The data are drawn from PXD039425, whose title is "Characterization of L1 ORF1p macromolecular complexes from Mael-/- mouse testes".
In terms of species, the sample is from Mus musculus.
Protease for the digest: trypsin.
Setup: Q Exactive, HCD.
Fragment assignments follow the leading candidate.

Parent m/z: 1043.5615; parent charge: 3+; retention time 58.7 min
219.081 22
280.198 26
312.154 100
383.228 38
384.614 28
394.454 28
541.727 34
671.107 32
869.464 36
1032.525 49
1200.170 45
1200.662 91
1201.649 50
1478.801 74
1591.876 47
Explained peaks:
- 219.081: b2
- 312.154: internal PVD
- 869.464: y7
- 1032.525: y8
- 1200.170: y22++
- 1200.662: y22++ isotope
- 1478.801: y12
- 1591.876: y13
Ranking:
#1 SMTPVDVPVTSPAAAILPVHIYPLPQQMR, probability 0.60